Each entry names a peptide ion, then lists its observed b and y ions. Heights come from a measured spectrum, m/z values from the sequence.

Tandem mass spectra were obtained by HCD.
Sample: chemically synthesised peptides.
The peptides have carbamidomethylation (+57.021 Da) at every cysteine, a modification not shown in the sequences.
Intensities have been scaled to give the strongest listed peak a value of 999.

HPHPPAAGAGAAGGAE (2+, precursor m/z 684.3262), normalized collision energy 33
(148.060,350) y1
(219.098,280) y2
(235.119,460) b2
(276.119,80) y3
(333.140,150) y4
(372.178,140) b3
(383.193,80) b8++
(404.178,140) y5
(418.712,140) b9++
(447.222,999) b10++
(475.215,20) y6
(482.741,889) b11++
(518.260,440) b12++
(532.236,30) y7
(546.770,490) b13++
(566.283,60) b5
(575.281,719) b14++
(610.800,230) b15++
(615.797,10) y15++
(637.320,30) b6
(660.295,30) y9
(708.358,50) b7
(765.379,40) b8
(836.416,70) b9
(893.438,90) b10
(899.422,30) y12
(964.475,160) b11
(996.474,160) y13
(1035.512,120) b12
(1092.533,50) b13
(1133.533,50) y14
(1149.555,50) b14
(1230.586,30) y15

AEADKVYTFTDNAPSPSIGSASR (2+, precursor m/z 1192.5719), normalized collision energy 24
(175.119,70) y1
(201.087,70) b2
(262.151,90) y2
(333.188,40) y3
(387.151,100) b4
(420.220,70) y4
(477.242,280) y5
(515.246,140) b5
(590.326,110) y6
(614.314,669) b6
(774.410,330) y8
(777.378,400) b7
(861.442,60) y9
(878.425,260) b8
(958.495,999) y10
(999.500,390) y19++
(1025.494,180) b9
(1029.532,210) y11
(1057.013,70) y20++
(1092.532,190) y21++
(1126.542,120) b10
(1143.575,589) y12
(1241.568,390) b11
(1258.602,220) y13
(1355.611,100) b12
(1359.650,330) y14
(1426.649,360) b13
(1506.718,280) y15
(1607.766,330) y16
(1610.733,100) b15
(1770.829,380) y17
(1869.898,130) y18
(1907.902,50) b18

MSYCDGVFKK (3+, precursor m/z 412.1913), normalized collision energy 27
(147.113,170) y1
(211.642,30) y3++
(219.080,80) b2
(261.176,20) y4++
(275.208,120) y2
(289.687,80) y5++
(347.200,20) y6++
(422.276,300) y3
(427.215,380) y7++
(508.747,500) y8++
(521.345,40) y4
(542.174,20) b4
(552.263,999) y9++
(578.366,260) y5
(657.201,20) b5
(693.393,340) y6
(853.424,639) y7
(1016.487,10) y8

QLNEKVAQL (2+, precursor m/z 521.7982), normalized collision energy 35
(132.102,660) y1
(242.150,999) b2
(260.160,268) y2
(331.198,107) y3
(356.193,71) b3
(392.222,107) b7++
(456.251,321) b8++
(485.235,125) b4
(558.361,285) y5
(613.330,36) b5
(687.404,143) y6
(712.399,54) b6
(783.436,196) b7
(801.446,410) y7
(911.495,36) b8
(914.531,54) y8

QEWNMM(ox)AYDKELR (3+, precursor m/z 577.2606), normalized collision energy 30
(175.119,383) y1
(258.108,250) b2
(273.174,133) y4++
(288.203,833) y2
(330.687,117) y5++
(412.219,233) y6++
(417.246,283) y3
(447.738,283) y7++
(521.255,583) y8++
(545.341,500) y4
(586.776,733) y9++
(643.797,999) y10++
(660.367,583) y5
(736.837,649) y11++
(801.358,100) y12++
(823.431,549) y6
(894.468,649) y7
(1041.503,183) y8
(1172.544,83) y9

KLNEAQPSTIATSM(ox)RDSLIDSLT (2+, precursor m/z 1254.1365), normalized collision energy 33
(233.150,20) y2
(242.186,70) b2
(356.229,130) b3
(485.272,210) b4
(556.309,390) b5
(684.367,999) b6
(781.420,50) b7
(868.452,90) b8
(880.436,90) b16++
(923.952,40) b17++
(969.500,70) b9
(980.494,90) b18++
(1019.537,40) y9
(1037.036,130) b19++
(1076.526,80) y20++
(1082.584,90) b10
(1094.549,320) b20++
(1138.065,90) b21++
(1153.621,120) b11
(1194.607,110) b22++
(1354.652,40) y12
(1425.689,30) y13
(1759.864,30) b16

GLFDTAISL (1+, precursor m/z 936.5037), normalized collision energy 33
(132.102,31) y1
(171.113,391) b2
(219.134,247) y2
(318.181,309) b3
(332.218,93) y3
(433.208,608) b4
(534.256,299) b5
(605.293,999) b6
(718.377,134) b7
(805.409,51) b8

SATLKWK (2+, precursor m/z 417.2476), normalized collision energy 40
(147.113,340) y1
(159.076,529) b2
(260.124,160) b3
(287.689,20) y4++
(333.192,999) y2
(338.213,80) y5++
(461.287,360) y3
(574.371,150) y4
(675.419,170) y5
(746.456,20) y6

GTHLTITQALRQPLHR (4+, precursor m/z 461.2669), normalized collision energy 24
(175.119,40) y1
(261.661,40) y4++
(296.135,50) b3
(312.178,120) y2
(330.870,40) y8+++
(362.703,100) b7++
(373.556,40) y9+++
(403.741,40) y6++
(407.239,190) y10+++
(409.219,90) b4
(426.732,30) b8++
(460.283,310) y7++
(462.251,40) b9++
(495.801,999) y8++
(510.267,250) b5
(522.315,60) y4
(559.831,999) y9++
(561.997,40) y14+++
(596.844,20) b11++
(610.355,549) y10++
(623.351,180) b6
(660.873,100) b12++
(666.897,40) y11++
(724.399,60) b7

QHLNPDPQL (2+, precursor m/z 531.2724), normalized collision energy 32
(132.102,290) y1
(260.160,170) y2
(266.125,420) b2
(295.656,60) b5++
(353.169,110) b6++
(357.213,709) y3
(379.209,390) b3
(401.696,50) b7++
(493.252,609) b4
(569.293,80) y5
(705.331,999) b6
(802.384,170) b7
(930.443,180) b8

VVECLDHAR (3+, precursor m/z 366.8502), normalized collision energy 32
(175.119,300) y1
(192.111,120) y3++
(199.144,90) b2
(246.156,290) y2
(249.625,70) y4++
(306.167,70) y5++
(383.215,999) y3
(386.182,230) y6++
(450.703,60) y7++
(498.242,629) y4
(500.237,30) y8++
(611.326,490) y5
(771.357,370) y6
(900.399,120) y7